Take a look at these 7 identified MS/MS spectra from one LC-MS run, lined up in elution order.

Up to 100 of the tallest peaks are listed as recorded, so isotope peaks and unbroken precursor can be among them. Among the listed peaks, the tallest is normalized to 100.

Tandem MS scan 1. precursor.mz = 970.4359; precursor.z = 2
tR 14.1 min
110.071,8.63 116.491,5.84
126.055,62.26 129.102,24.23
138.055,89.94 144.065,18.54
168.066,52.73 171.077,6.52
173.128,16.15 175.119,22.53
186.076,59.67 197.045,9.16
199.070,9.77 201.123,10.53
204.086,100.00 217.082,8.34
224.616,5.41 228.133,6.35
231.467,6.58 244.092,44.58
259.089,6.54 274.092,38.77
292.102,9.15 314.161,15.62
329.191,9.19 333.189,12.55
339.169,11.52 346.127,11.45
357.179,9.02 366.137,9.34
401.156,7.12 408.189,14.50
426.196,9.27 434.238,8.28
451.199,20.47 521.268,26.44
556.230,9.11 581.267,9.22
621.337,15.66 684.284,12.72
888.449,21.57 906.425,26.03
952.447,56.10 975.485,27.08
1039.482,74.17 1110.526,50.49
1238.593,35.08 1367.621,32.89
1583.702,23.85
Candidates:
  ENISEEQASGNM[+15.9949]LSTASR [confident, 99%]
Mods: oxidation on M12
Theoretical neutral mass: 1938.8589 Da
Bonds covered: 11 of 17
Source protein: Leucine-rich repeat-containing protein 37A3-like (AOXY_G22883, A0AAD8CXW2)
Order taken from the database: E1-N2, S4-E5, G10-L13, A16-S17
Fragment annotation: y1 at 175.12 | b2 at 244.09 | y3 at 333.19 | b3-H2O at 339.17 | internal-SEE at 346.13 | b3 at 357.18 | b4-H2O at 426.20 | y4 at 434.24 | y5 at 521.27 | b5-NH3 at 556.23 | b6-H2O at 684.28 | y9 at 952.45 | y10-CH4SO at 975.49 | y10 at 1039.48 | y11 at 1110.53 | y12 at 1238.59 | y13 at 1367.62 | y15 at 1583.70

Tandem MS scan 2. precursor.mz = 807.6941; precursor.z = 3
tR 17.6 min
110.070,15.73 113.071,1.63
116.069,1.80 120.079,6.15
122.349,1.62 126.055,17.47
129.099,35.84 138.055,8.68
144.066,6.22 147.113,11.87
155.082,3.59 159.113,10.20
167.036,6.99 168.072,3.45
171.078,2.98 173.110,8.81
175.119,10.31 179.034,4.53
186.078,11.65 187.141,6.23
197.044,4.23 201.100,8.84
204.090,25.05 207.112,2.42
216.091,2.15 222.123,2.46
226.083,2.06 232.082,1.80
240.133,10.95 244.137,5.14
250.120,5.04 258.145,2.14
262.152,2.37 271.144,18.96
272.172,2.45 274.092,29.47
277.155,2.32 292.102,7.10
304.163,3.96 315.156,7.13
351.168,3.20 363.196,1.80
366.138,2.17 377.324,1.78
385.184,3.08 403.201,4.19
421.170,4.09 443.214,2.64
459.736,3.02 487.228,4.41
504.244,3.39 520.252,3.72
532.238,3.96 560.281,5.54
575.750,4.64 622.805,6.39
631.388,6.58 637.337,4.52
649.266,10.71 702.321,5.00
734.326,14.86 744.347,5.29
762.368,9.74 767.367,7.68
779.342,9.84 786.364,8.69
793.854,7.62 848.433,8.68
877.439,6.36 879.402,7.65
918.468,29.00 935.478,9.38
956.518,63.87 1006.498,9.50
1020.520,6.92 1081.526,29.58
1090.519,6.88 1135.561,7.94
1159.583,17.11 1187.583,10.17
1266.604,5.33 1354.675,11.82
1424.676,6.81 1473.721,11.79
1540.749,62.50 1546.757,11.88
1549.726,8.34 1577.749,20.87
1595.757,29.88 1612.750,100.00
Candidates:
  QKYEEMSTSAGQYGDDLRNTK [fairly confident, 90%]
Mods: none
Theoretical neutral mass: 2420.0914 Da
Bonds covered: 7 of 20
Order taken from the database: Q1-M6, S7-T8, S9-A10, G11-Q12, G14-D16, L17-T20
Fragment annotation: y2-NH3^2 at 116.07 | b2-H2O^2 at 120.08 | y1 at 147.11 | b2-NH3 at 240.13 | b3-NH3 at 403.20 | y8^2 at 459.74 | b4-NH3 at 532.24 | y5 at 631.39 | y8 at 918.47 | y9 at 1081.53 | y11 at 1266.60 | y13 at 1424.68 | y15 at 1612.75

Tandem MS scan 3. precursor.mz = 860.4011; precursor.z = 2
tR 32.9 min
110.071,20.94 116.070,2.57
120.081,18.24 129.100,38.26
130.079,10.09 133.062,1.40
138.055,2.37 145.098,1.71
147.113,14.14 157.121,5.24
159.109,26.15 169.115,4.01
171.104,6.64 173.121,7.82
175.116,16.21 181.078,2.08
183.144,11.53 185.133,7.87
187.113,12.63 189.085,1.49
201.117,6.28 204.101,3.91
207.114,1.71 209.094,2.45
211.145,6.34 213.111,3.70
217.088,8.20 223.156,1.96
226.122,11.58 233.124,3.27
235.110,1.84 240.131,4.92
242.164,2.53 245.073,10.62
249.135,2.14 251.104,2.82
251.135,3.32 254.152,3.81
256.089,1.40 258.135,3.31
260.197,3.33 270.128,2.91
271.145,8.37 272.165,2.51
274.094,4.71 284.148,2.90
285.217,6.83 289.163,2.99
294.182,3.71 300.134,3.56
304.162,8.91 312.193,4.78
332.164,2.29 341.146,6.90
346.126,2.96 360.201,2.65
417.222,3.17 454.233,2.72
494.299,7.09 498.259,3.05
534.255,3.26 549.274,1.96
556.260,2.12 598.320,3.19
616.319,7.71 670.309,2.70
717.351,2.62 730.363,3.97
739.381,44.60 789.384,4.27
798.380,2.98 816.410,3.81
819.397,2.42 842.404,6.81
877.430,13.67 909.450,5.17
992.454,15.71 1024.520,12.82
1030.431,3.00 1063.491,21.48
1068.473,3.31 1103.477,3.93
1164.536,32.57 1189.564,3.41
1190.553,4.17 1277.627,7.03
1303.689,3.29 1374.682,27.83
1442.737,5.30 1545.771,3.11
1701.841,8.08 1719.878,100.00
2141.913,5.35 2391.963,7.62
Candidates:
  DETPLTADNFAQQGGR [confident, 99%]
Mods: none
Theoretical neutral mass: 1718.7860 Da
Bonds covered: 11 of 15
Order taken from the database: D1-E2, N9-F10, A11-Q12
Fragment annotation: Imm-F at 120.08 | y1 at 175.12 | b2 at 245.07 | y3 at 289.16 | internal-TPL-H2O at 294.18 | internal-TPL at 312.19 | b3 at 346.13 | y4 at 417.22 | internal-PLTAD at 498.26 | b5 at 556.26 | y6 at 616.32 | y8 at 877.43 | y9 at 992.45 | y10 at 1063.49 | y11 at 1164.54 | y12 at 1277.63 | y13 at 1374.68

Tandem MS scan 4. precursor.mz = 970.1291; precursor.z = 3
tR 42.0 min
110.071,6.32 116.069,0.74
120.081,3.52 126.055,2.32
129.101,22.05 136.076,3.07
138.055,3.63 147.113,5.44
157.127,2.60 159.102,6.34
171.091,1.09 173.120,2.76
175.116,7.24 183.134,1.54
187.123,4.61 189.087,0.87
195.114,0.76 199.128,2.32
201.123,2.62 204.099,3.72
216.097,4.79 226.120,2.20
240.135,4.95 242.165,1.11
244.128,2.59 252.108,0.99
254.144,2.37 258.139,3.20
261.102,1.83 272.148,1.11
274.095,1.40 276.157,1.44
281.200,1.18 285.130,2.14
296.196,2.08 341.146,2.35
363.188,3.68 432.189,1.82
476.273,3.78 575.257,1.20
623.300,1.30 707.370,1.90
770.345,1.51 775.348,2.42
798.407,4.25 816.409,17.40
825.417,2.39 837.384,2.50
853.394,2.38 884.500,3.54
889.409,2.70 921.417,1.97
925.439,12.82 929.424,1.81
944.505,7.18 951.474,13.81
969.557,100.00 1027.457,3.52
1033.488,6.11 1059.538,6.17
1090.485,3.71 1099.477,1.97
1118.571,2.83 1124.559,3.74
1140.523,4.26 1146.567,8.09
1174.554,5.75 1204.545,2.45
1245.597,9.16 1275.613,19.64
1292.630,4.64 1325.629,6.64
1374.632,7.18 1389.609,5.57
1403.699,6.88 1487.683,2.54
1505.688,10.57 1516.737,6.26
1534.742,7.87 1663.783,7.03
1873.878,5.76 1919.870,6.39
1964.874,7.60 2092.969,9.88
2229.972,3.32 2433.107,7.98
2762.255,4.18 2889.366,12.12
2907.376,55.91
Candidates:
  LSIIERGDC[+45.9877]IEKMEADDKPQDLSEK [confident, 99%]
Mods: methylthio (MMTS) blocking on C9
Theoretical neutral mass: 2907.3664 Da
Bonds covered: 15 of 24
Source protein: Serum albumin 2 (EOD39_11471, A0A662YVA5)
Order taken from the database: L1-S2, I3-C9, P19-D21
Fragment annotation: y1-H2O at 129.10 | y1 at 147.11 | b2 at 201.12 | internal-PQ at 226.12 | internal-DK at 244.13 | y2 at 276.16 | b3-H2O at 296.20 | internal-PQD at 341.15 | y3 at 363.19 | y4 at 476.27 | y11^2 at 623.30 | y7-H2O at 798.41 | y7 at 816.41 | b16^2 at 925.44 | y8 at 944.51 | b9 at 1033.49 | y9 at 1059.54 | a10 at 1118.57 | b10 at 1146.57 | y10 at 1174.55 | y11 at 1245.60 | b11 at 1275.61 | y12 at 1374.63 | b12 at 1403.70 | y13-H2O at 1487.68 | y13 at 1505.69 | b13-H2O at 1516.74 | b13 at 1534.74 | b14 at 1663.78 | b17 at 1964.87 | b18 at 2092.97 | b21 at 2433.11 | b24 at 2762.26

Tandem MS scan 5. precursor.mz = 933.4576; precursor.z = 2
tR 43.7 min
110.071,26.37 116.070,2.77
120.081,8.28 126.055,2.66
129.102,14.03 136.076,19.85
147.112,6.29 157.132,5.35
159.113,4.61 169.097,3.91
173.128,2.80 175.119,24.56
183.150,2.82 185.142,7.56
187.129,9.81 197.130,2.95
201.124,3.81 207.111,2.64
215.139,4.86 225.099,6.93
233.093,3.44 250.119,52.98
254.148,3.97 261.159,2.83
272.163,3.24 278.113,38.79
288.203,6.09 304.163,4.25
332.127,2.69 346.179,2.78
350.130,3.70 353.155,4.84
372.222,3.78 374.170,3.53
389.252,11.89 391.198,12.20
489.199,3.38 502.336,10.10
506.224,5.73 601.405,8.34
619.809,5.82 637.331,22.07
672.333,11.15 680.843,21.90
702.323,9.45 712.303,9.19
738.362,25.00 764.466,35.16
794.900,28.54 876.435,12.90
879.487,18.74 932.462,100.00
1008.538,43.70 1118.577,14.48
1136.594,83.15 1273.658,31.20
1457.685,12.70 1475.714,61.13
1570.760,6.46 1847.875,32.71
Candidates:
  NYIDSHQEDYVLTLR [confident, 99%]
Mods: none
Theoretical neutral mass: 1864.8955 Da
Bonds covered: 14 of 14
Source protein: Cytosolic non-specific dipeptidase (CNDP2, A0AAD8GFU1)
Order taken from the database: none
Fragment annotation: Imm-H at 110.07 | Imm-Y at 136.08 | y1 at 175.12 | internal-LT-H2O at 197.13 | internal-LT at 215.14 | internal-SH at 225.10 | a2 at 250.12 | b2 at 278.11 | y2 at 288.20 | internal-SHQ at 353.16 | y3-NH3 at 372.22 | b3-NH3 at 374.17 | y3 at 389.25 | b3 at 391.20 | b4-NH3 at 489.20 | y4 at 502.34 | b4 at 506.22 | y5 at 601.41 | y10^2 at 637.33 | y11-NH3^2 at 672.33 | y11^2 at 680.84 | b6-H2O at 712.30 | y12^2 at 738.36 | y6 at 764.47 | y13^2 at 794.90 | y14^2 at 876.44 | y7 at 879.49 | y8 at 1008.54 | y9-H2O at 1118.58 | y9 at 1136.59 | y10 at 1273.66 | y12 at 1475.71

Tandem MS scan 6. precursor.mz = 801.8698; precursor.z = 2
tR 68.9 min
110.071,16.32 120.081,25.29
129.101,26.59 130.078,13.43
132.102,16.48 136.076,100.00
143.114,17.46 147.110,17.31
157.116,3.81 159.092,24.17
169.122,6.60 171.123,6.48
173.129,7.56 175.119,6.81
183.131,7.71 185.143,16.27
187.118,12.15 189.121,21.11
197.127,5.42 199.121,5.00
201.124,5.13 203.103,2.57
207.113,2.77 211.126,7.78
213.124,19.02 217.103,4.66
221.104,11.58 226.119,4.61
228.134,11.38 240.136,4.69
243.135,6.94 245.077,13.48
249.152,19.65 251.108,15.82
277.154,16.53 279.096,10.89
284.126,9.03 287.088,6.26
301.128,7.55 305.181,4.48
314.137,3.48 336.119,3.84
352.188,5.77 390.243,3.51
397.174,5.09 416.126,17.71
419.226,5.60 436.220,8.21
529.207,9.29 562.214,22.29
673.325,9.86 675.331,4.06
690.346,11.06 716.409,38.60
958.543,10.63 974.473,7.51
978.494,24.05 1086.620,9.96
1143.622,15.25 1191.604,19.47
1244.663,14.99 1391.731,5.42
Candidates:
  LYLEGNPDAYDYGL [fairly confident, 90%]
Mods: none
Theoretical neutral mass: 1601.7250 Da
Bonds covered: 6 of 13
Order taken from the database: L1-Y2, E4-N6, P7-D11
Fragment annotation: y1 at 132.10 | Imm-Y at 136.08 | y2 at 189.12 | b2 at 277.15 | internal-PDA at 284.13 | internal-DYG at 336.12 | y3 at 352.19 | b3 at 390.24 | internal-PDAYD at 562.21 | b6-NH3 at 673.33 | b6 at 690.35

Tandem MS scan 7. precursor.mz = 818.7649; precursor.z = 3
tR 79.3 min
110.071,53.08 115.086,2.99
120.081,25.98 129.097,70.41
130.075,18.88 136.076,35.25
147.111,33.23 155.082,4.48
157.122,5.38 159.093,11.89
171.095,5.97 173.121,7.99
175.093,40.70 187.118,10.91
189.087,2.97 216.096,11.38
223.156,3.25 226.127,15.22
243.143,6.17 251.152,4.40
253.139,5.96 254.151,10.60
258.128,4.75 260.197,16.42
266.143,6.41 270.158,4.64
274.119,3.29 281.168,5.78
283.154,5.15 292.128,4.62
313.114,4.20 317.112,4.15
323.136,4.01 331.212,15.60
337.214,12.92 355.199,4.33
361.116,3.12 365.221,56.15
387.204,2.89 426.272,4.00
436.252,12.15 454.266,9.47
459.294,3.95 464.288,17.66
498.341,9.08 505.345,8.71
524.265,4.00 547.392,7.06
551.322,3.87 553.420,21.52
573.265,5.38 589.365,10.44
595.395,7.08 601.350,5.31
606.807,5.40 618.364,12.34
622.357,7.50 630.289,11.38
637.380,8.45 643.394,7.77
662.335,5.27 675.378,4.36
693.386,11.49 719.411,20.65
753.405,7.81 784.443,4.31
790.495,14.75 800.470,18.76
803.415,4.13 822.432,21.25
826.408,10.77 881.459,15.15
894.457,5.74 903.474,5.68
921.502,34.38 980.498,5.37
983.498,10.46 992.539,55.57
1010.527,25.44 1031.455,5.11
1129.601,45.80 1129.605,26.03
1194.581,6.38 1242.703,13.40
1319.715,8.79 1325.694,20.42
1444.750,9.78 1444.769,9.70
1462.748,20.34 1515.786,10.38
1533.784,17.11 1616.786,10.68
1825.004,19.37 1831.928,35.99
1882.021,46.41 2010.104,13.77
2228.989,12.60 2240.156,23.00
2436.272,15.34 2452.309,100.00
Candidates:
  GASDNKGPVLAWLHAVEAYQSLK [fairly confident, 90%]
Mods: none
Theoretical neutral mass: 2453.2703 Da
Bonds covered: 10 of 22
Source protein: Cytosolic non-specific dipeptidase (EOD39_16164, A0A444V6J6)
Order taken from the database: G1-S3, D4-N5, P8-V9, W12-E17, A18-S21
Fragment annotation: Imm-H at 110.07 | Imm-Y at 136.08 | y1 at 147.11 | Imm-W at 159.09 | b3 at 216.10 | internal-GPV at 254.15 | y2 at 260.20 | b4-H2O at 313.11 | internal-SDN at 317.11 | y6^2 at 355.20 | b6 at 573.27 | b7 at 630.29 | b9 at 826.41 | b11 at 1010.53 | y12 at 1444.75 | y13 at 1515.79 | y16 at 1825.00 | y17 at 1882.02 | y18 at 2010.10

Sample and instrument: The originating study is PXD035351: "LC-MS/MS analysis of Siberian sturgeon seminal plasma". Sampled organism(s): Acipenser baerii. The sample: material: seminal plasma; treatment: LH-RH injection. Enzyme used for proteolysis: trypsin. The instrument in this experiment was Orbitrap Exploris 480.